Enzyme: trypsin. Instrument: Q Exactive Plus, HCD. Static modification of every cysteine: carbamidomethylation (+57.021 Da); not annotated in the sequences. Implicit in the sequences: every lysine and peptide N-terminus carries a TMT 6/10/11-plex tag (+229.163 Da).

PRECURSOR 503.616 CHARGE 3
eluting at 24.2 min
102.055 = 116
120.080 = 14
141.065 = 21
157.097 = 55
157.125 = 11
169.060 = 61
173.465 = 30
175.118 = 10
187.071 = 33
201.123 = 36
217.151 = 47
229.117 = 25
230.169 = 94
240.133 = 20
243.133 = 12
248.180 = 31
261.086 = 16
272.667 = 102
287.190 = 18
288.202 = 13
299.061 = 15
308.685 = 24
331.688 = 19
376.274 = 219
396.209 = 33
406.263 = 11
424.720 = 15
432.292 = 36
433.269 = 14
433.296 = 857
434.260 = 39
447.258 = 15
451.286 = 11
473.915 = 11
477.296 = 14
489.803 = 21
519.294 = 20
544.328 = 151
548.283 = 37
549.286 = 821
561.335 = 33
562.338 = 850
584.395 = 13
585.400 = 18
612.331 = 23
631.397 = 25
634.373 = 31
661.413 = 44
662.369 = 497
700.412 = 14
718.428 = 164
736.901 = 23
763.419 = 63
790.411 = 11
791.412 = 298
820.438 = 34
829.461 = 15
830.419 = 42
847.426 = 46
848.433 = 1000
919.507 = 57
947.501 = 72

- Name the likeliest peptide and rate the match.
  GFDIEGVEGK [almost certain]

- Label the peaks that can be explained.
  102.055 Imm-E, 120.080 Imm-F, 157.097 int GV, 169.060 int EG-H2O, 187.071 int EG, 201.123 int DI-CO, 217.151 y2++, 229.117 int DI, 230.169 intact tag, 243.133 int IE, 272.667 y3-H2O++, 287.190 b1, 376.274 y1, 406.263 a2, 433.296 y2, 434.260 b2, 544.328 y3-H2O, 549.286 b3, 562.338 y3, 634.373 a4, 662.369 b4, 700.412 y5-H2O, 718.428 y5, 763.419 a5, 791.412 b5, 820.438 a6, 829.461 y6-H2O, 830.419 b6-H2O, 848.433 b6, 919.507 a7, 947.501 b7

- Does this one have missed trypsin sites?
  None.

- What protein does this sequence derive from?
  Phosphotransferase (CTHT_0057190, G0SCG9, Chaetomium thermophilum), residues 180 to 189.

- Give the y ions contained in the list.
  y1, y2, y3 and y5.